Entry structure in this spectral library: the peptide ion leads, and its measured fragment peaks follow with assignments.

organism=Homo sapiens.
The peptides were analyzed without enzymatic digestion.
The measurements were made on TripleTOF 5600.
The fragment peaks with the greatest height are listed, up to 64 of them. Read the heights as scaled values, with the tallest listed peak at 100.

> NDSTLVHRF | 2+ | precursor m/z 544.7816
<pre>
171.187|7
175.117|9
185.053|5
215.145|8
229.156|4
230.080|28 [b2]
252.147|5
254.081|4
262.137|7
284.166|6
299.101|13 [b3-18]
315.181|6
322.188|15 [y2]
343.162|5
367.141|6
369.117|8
399.190|5
403.151|6
405.133|4
405.208|4
407.216|4
421.255|4
423.128|4
430.260|5
442.225|8 [y3-17]
459.227|10
459.251|49 [y3]
487.176|4
487.755|6 [y8^2]
487.765|4
489.194|4
498.273|6
527.283|4
536.262|7 [parent-17^2]
536.275|15
553.278|6
558.290|13
558.310|25 [y4]
558.323|32
635.224|5
643.352|7
643.401|5
671.402|18 [y5]
671.414|14
671.433|5
712.393|7
763.313|5
772.438|7 [y6]
772.476|12
799.286|15
859.462|10
859.473|39 [y7]
859.484|18
859.507|8
859.516|5
923.494|12
974.523|8 [y8]
984.504|8
1070.545|38
1088.533|64
1088.553|100 [parent]
1088.589|28
1088.619|36
1224.700|5
</pre>
Posterior probability: 99%